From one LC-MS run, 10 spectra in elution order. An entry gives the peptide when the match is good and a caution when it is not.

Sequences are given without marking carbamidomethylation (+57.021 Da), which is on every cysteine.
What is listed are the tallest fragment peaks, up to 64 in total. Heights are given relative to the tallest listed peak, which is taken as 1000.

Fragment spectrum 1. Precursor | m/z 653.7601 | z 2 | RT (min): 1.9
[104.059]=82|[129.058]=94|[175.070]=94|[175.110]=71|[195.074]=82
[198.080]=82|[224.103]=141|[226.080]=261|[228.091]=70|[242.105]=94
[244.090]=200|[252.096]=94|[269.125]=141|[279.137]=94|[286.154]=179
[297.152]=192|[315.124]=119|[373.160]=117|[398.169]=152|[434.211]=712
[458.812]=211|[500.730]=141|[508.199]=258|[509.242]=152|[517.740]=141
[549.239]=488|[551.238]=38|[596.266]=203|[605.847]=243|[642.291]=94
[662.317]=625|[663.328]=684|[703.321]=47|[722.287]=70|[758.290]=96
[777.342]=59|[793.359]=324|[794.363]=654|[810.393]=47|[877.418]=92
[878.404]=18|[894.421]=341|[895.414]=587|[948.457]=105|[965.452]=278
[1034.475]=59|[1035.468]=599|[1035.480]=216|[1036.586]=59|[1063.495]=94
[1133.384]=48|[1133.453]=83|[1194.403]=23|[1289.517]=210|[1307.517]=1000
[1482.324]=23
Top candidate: SSS[+79.9663]ATMLDMQR - 98%
Bonds covered: 7 of 10 | Observed mass: 1305.506 Da
Peak annotations:
- 434.211: y3+
- 549.239: y4+
- 662.317: y5+
- 793.359: y6+
- 894.421: y7+
- 965.452: y8+
- 175.070: b2+
- 758.290: b7+
- 286.154: y2-NH3+
- 1034.475: y9-H3PO4+
- 517.740: y9-H3PO4++
- 244.090: b3-H3PO4+
- 315.124: b4-H3PO4+

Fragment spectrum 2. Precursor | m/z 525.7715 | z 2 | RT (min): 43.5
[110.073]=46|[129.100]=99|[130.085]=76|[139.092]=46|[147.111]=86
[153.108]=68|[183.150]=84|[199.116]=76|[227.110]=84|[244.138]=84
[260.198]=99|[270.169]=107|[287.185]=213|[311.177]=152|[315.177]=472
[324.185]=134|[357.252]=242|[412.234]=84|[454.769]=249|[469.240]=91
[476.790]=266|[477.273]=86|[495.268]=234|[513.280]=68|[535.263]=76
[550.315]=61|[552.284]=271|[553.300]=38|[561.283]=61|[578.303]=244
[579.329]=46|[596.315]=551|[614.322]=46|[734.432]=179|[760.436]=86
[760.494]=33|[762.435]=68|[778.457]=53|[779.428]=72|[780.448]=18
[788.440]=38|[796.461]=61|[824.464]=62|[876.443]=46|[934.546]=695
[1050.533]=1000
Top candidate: RSAPTT[+79.9663]PIK - 95%
Bonds covered: 7 of 8 | Observed mass: 1049.528 Da
Peak annotations:
- 147.111: y1+
- 260.198: y2+
- 357.252: y3+
- 244.138: b2+
- 315.177: b3+
- 412.234: b4+
- 513.280: b5+
- 130.085: y1-NH3+
- 796.461: y8-H3PO4+
- 227.110: b2-NH3+
- 495.268: b5-H2O+
- 596.315: b6-H3PO4+
- 287.185: a3+
- 476.790: precursor-H3PO4++
- 1050.533: precursor+

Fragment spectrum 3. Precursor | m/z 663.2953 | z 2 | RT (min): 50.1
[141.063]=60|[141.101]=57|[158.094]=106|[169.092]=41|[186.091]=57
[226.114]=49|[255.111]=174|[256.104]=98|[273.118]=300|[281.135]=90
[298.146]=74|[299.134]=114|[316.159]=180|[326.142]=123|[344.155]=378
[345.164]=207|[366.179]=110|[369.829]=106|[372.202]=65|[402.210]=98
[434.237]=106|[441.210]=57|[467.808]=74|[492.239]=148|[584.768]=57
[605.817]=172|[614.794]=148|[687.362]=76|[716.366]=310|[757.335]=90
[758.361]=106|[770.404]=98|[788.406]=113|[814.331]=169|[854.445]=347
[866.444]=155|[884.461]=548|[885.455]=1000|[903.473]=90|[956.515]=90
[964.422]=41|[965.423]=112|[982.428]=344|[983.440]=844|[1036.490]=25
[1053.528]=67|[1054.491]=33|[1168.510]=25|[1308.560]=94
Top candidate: GTNAPAGGTVAS[+79.9663]SR - 45%; else GTNAPAGGTVASS[+79.9663]R - 40%
Observed mass: 1324.576 Da
Peak annotations, taking the likeliest candidate:
- 757.335: y7+
- 814.331: y8+
- 982.428: y10+
- 273.118: b3+
- 344.155: b4+
- 441.210: b5+
- 158.094: y1-NH3+
- 402.210: y4-H3PO4+
- 716.366: y8-H3PO4+
- 884.461: y10-H3PO4+
- 964.422: y10-H2O+
- 965.423: y10-NH3+
- 255.111: b3-H2O+
- 326.142: b4-H2O+
- 316.159: a4+

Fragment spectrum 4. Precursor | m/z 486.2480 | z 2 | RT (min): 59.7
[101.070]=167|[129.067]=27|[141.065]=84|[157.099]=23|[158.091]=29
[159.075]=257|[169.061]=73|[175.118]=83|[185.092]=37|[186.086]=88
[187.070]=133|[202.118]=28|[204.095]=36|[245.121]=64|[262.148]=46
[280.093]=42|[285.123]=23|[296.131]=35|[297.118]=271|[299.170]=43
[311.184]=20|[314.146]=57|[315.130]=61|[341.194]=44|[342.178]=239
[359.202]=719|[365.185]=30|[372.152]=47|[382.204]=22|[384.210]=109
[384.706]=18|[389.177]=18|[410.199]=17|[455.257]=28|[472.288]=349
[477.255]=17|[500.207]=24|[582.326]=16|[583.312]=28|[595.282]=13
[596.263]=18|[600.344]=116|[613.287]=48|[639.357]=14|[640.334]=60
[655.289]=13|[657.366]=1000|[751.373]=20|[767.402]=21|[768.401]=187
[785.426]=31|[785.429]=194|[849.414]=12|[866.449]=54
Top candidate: DAQGQLPSR - 99%
Bonds covered: 7 of 8 | Observed mass: 970.481 Da
Peak annotations:
- 175.118: y1+
- 262.148: y2+
- 359.202: y3+
- 472.288: y4+
- 600.344: y5+
- 657.366: y6+
- 785.426: y7+
- 187.070: b2+
- 315.130: b3+
- 372.152: b4+
- 500.207: b5+
- 613.287: b6+
- 158.091: y1-NH3+
- 245.121: y2-NH3+
- 341.194: y3-H2O+
- 342.178: y3-NH3+
- 455.257: y4-NH3+
- 582.326: y5-H2O+
- 583.312: y5-NH3+
- 639.357: y6-H2O+
- 640.334: y6-NH3+
- 767.402: y7-H2O+
- 768.401: y7-NH3+
- 384.210: y7-H2O++
- 384.706: y7-NH3++
- 169.061: b2-H2O+
- 297.118: b3-H2O+
- 595.282: b6-H2O+
- 596.263: b6-NH3+
- 159.075: a2+
- 185.092: int. PS
- 186.086: int. QG
- 299.170: int. GQL
- 314.146: int. QGQ
- 101.070: imm(Q)

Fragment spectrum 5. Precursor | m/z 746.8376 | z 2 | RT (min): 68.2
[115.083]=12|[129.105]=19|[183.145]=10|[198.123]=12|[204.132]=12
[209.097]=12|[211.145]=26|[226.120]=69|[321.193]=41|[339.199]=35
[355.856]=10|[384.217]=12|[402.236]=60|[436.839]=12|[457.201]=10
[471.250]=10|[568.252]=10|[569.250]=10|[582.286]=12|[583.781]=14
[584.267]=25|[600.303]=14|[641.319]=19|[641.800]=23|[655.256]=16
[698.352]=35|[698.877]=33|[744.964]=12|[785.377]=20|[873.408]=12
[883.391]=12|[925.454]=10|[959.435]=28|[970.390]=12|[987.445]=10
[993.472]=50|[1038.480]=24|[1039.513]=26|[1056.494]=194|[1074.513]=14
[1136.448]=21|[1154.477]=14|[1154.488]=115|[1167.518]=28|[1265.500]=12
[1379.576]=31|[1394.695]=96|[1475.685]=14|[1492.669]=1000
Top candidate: IPQPSSGQES[+79.9663]PTGK - 98%
Bonds covered: 6 of 13 | Observed mass: 1491.661 Da
Peak annotations:
- 204.132: y2+
- 402.236: y4+
- 970.390: y9+
- 1154.477: y11+
- 1379.576: y13+
- 211.145: b2+
- 339.199: b3+
- 384.217: y4-H2O+
- 471.250: y5-H3PO4+
- 600.303: y6-H3PO4+
- 785.377: y8-H3PO4+
- 959.435: y10-H3PO4+
- 1056.494: y11-H3PO4+
- 1136.448: y11-H2O+
- 1265.500: y12-NH3+
- 641.319: y13-H3PO4++
- 321.193: b3-H2O+
- 993.472: b10-H3PO4+
- 1492.669: precursor+

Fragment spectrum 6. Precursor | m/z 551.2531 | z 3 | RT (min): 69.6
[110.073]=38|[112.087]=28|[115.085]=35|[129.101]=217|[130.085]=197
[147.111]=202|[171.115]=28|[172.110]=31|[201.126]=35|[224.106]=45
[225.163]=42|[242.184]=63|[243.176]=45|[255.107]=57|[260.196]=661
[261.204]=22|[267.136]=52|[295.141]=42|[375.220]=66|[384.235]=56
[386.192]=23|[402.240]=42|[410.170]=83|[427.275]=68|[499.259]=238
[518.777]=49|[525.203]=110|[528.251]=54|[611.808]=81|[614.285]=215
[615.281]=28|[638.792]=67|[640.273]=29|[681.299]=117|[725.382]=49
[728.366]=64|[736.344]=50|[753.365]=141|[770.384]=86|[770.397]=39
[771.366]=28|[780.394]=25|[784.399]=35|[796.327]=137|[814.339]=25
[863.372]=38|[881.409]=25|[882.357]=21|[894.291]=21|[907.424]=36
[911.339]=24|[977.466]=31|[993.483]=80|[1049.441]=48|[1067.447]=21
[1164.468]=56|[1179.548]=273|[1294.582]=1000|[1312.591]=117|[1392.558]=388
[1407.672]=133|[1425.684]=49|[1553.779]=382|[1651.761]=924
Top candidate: LGGRDDRPGS[+79.9663]ADDLK - 99%
Bonds covered: 8 of 14 | Observed mass: 1650.737 Da
Peak annotations:
- 147.111: y1+
- 260.196: y2+
- 375.220: y3+
- 882.357: y8+
- 171.115: b2+
- 384.235: b4+
- 499.259: b5+
- 614.285: b6+
- 770.384: b7+
- 1392.558: b13+
- 129.101: y1-H2O+
- 130.085: y1-NH3+
- 242.184: y2-H2O+
- 528.251: y10-H3PO4++
- 753.365: b7-NH3+
- 907.424: b9-NH3+
- 993.483: b10-H3PO4+
- 1179.548: b12-H3PO4+
- 1294.582: b13-H3PO4+
- 1407.672: b14-H3PO4+
- 112.087: imm(R-NH3)

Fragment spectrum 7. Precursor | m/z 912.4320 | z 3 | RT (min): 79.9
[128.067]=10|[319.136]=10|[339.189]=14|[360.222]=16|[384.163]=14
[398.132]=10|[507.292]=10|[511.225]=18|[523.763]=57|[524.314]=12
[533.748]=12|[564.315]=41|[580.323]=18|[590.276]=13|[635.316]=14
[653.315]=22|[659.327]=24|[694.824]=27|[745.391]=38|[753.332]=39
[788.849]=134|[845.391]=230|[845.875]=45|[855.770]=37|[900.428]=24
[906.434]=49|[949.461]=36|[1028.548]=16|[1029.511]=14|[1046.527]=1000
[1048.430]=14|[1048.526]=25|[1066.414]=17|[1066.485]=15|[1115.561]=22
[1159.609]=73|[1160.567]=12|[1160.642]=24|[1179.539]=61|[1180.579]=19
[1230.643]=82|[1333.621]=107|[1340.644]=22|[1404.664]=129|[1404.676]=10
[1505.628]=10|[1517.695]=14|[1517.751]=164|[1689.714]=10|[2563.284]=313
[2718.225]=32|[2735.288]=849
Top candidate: DYHTRIIFLTNQLSRFSSDSAS[+79.9663]P - 25%; else DYHTRIIFLT[+79.9663]NQLSRFSSDSASP - 10%; else DYHTRIIFLTNQLSRFSSDS[+79.9663]ASP - 5%; else DYHTRIIFLTNQLS[+79.9663]RFSSDSASP - 5%
Observed mass: 2734.274 Da
Peak annotations, taking the likeliest candidate:
- 788.849: y14++
- 845.391: y15++
- 1160.567: y20++
- 1046.527: b8+
- 1159.609: b9+
- 580.323: b9++
- 1028.548: b8-H2O+
- 1029.511: b8-NH3+
- 906.434: precursor-H2O+++
- 2735.288: precursor+

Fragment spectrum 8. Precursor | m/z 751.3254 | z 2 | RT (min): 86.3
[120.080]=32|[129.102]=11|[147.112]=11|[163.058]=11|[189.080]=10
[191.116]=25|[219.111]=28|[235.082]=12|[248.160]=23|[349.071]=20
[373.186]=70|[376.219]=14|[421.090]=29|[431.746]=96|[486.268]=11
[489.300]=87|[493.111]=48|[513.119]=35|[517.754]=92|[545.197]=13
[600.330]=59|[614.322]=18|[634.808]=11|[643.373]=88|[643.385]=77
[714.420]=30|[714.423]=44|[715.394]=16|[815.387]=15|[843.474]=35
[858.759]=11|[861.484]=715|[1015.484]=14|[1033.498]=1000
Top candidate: AQNS[+79.9663]CFAKSSPPK - 85%
Bonds covered: 4 of 12 | Observed mass: 1500.636 Da
Peak annotations:
- 147.112: y1+
- 643.373: y6+
- 714.420: y7+
- 861.484: y8+
- 129.102: y1-H2O+
- 843.474: y8-H2O+
- 120.080: imm(F)

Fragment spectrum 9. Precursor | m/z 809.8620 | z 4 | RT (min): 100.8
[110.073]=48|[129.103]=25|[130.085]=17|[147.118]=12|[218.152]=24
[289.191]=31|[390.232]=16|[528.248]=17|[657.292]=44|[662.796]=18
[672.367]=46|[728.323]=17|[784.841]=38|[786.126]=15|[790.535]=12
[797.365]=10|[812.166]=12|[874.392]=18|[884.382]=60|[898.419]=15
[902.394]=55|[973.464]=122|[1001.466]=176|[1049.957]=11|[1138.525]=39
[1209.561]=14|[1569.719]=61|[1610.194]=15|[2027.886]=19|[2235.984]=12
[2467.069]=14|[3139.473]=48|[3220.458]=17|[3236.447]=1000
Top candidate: RGANEEASSVHADEDLNGPYERS[+79.9663]PNATAAK - 80%; else RGANEEASSVHADEDLNGPY[+79.9663]ERSPNATAAK - 10%
Observed mass: 3235.419 Da
Peak annotations, taking the likeliest candidate:
- 218.152: y2+
- 289.191: y3+
- 390.232: y4+
- 672.367: y7+
- 2027.886: y18+
- 1049.957: y19++
- 2235.984: y20+
- 528.248: b5+
- 657.292: b6+
- 728.323: b7+
- 902.394: b9+
- 1001.466: b10+
- 1138.525: b11+
- 1209.561: b12+
- 662.796: b13++
- 784.841: b15++
- 129.103: y1-H2O+
- 130.085: y1-NH3+
- 797.365: b8-H2O+
- 884.382: b9-H2O+
- 2467.069: b23-H3PO4+
- 973.464: a10+
- 110.073: imm(H)

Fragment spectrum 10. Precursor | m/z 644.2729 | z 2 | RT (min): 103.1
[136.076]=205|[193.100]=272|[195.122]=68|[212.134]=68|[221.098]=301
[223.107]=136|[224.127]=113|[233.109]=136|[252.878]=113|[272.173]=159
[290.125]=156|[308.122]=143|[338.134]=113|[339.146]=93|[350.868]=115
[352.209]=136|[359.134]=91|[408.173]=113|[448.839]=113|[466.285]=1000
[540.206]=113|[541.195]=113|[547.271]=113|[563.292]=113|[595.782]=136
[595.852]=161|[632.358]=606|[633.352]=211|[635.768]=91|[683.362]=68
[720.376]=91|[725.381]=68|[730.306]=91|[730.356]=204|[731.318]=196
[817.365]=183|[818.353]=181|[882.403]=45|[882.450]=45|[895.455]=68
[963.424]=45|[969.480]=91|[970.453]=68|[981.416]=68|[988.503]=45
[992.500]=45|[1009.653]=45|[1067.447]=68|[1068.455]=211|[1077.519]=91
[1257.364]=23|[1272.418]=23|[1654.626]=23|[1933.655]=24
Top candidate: GYSYSPS[+79.9663]PPPR - 95%
Bonds covered: 5 of 10 | Observed mass: 1286.531 Da
Peak annotations:
- 272.173: y2+
- 466.285: y4+
- 817.365: y7+
- 1067.447: y9+
- 308.122: b3+
- 632.358: y6-H3PO4+
- 882.450: y8-H3PO4+
- 969.480: y9-H3PO4+
- 540.206: b5-H2O+
- 193.100: a2+
- 635.768: precursor-NH3++
- 338.134: int. SYS
- 136.076: imm(Y)

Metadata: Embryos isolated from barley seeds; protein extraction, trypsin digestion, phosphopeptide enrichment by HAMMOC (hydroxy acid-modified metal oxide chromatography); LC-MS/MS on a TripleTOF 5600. Digestion was done with trypsin. Spectrometer: TripleTOF 5600.